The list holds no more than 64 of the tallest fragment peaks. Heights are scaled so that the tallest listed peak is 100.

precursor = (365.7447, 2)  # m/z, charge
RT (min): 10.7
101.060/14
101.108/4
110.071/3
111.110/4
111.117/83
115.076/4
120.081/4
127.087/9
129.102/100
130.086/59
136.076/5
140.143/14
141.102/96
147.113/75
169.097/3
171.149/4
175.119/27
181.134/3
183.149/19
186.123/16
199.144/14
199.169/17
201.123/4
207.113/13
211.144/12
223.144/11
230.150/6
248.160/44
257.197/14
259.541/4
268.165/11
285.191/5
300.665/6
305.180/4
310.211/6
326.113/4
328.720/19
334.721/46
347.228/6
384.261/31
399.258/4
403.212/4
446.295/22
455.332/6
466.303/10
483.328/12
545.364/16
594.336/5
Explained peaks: y1 147.113, y2 248.160, y3 347.228, y4 446.295, y5 545.364, b2 186.123, b3 285.191, b4 384.261, b5 483.328, y1-18 129.102, y1-17 130.086, y2-18 230.150, b2-17 169.097, b3-17 268.165, b5-17 466.303, a1 101.108, a3 257.197, a5 455.332, int(VVVT) 399.258
Potential peptides: {"KGVVVTK": 0.98}
Modified residues: none
Molecular formula: C33H63N9O9
Matched intensity: 49%
Cleavages seen: 5 of 6
Specificity: one end was not made by the enzyme
Residues whose order the peaks leave open: K1-G2

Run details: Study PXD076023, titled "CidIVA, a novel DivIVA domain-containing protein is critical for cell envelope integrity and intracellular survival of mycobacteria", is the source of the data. Recorded for this sample: organism: Mycobacterium smegmatis; material: cell lysate immunoprecipitate; treatment: anti-FLAG pull-down; time: 12 h growth. Proteins were cut into peptides with trypsin. The instrument in this experiment was orbitrap; ions were fragmented by HCD.